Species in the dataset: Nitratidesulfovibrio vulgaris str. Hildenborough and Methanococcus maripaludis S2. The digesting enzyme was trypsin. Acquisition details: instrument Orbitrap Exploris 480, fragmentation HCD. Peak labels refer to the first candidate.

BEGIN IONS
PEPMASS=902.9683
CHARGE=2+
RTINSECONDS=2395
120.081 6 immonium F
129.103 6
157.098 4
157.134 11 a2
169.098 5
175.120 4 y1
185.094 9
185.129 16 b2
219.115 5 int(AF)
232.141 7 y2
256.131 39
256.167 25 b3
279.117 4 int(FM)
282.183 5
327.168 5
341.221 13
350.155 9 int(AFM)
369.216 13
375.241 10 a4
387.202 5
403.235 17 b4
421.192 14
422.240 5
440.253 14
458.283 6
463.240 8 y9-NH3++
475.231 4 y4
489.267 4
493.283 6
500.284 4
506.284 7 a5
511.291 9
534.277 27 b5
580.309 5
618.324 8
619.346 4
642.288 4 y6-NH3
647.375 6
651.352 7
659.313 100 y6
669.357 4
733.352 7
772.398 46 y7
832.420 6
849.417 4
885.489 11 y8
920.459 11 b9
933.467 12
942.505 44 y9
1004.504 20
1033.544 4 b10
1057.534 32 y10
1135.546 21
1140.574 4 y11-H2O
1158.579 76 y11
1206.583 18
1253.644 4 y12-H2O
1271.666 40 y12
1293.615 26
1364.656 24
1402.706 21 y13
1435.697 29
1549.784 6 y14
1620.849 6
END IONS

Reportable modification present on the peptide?
Nope.

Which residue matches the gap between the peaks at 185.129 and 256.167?
The gap equals 71.038 and corresponds to alanine (A), which has a residue mass of 71.037.

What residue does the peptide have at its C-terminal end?
That is arginine (R).

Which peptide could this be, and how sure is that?
AIAFMITDGILPSNEGR [99%]
Probable second peptide in the scan: SPAIAASAMATVDELSGGR (2+, m/z 902.45): 185.09 b2; 256.13 b3; 369.22 b4; 440.25 b5; 511.29 b6; 618.32 y6; 669.36 b8; 733.35 y7; 832.42 y8; 933.47 y9; 1004.50 y10; 1135.55 y11; 1206.58 y12; 1293.62 y13; 1364.66 y14; 1435.70 y15